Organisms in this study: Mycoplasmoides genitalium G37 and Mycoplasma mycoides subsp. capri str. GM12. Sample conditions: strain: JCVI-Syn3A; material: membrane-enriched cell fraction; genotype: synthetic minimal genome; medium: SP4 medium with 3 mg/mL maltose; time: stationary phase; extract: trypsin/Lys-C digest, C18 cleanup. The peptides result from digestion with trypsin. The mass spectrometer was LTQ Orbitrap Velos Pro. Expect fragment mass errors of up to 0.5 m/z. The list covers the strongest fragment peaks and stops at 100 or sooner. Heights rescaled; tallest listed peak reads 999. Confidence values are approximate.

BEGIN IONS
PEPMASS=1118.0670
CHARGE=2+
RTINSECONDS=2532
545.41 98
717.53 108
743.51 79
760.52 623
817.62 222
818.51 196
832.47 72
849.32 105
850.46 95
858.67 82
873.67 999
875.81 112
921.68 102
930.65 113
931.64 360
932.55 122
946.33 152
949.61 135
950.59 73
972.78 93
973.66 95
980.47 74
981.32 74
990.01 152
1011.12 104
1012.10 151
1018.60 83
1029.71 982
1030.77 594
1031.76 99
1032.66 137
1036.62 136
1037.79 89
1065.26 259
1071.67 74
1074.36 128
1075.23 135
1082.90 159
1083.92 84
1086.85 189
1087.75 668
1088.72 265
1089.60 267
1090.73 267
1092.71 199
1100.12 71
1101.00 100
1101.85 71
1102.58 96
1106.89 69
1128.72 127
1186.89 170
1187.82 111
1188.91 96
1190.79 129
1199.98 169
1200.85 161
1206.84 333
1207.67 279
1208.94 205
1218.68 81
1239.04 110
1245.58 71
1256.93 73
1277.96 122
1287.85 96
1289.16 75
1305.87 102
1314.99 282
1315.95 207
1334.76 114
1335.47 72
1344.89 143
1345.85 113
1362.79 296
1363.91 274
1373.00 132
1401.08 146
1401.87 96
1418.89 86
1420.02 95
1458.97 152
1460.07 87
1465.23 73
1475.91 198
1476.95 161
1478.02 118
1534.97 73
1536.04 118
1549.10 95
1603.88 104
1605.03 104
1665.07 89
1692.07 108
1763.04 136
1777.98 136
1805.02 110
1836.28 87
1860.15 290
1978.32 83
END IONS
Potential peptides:
  (+57.02)-TVSLNDAYDAVGVISQAVNNK (confidence 0.60)
  none of these (confidence 0.40)
Labelled peaks: {"545.41": "y5", "760.52": "y7", "873.67": "y8", "972.78": "y9", "1029.71": "y10", "1128.72": "y11", "1199.98": "y12", "1314.99": "y13", "1549.10": "y15", "832.47": "y16²⁺", "1777.98": "y17", "946.33": "y18²⁺", "921.68": "b8", "1036.62": "b9", "1206.84": "b11", "1362.79": "b13", "1475.91": "b14", "743.51": "y7-NH3", "1018.60": "b9-H2O", "1089.60": "b10-H2O", "1344.89": "b13-H2O", "1458.97": "b14-NH3", "1534.97": "a15", "1030.77": "y10 iso1", "1037.79": "b9 iso1", "1200.85": "y12 iso1", "1207.67": "b11 iso1", "1315.95": "y13 iso1", "1345.85": "b13-H2O iso1", "1363.91": "b13 iso1", "1460.07": "b14-NH3 iso1", "1476.95": "b14 iso1"}